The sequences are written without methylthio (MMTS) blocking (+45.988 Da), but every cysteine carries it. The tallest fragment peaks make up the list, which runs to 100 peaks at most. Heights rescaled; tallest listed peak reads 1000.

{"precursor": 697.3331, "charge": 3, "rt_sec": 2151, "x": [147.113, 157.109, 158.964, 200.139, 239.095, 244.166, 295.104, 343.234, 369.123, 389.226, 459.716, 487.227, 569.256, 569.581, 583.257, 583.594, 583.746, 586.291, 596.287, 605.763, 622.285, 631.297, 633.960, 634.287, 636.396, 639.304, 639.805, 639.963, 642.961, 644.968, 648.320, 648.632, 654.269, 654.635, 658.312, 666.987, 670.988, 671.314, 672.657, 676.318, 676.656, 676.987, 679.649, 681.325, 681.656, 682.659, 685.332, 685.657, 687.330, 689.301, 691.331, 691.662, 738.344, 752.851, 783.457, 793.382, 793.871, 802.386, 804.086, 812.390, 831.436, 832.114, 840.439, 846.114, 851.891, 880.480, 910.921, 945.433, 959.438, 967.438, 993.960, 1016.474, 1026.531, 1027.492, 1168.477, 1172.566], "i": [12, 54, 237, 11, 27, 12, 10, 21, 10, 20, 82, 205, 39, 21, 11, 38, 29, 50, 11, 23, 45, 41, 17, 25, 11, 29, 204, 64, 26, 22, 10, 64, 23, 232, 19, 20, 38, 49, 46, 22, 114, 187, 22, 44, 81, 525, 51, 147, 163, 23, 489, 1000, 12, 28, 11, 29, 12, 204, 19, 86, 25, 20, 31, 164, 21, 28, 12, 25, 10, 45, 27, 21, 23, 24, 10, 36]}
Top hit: no peptide assigned

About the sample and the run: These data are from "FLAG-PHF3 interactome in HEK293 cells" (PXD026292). Sample source (organism): Homo sapiens. Recorded for this sample: strain: HEK293T; material: cells (anti-FLAG immunoprecipitate); time: 48 h after transfection. Digestion enzyme: trypsin. For these measurements the instrument was Q Exactive and fragmentation was done by HCD.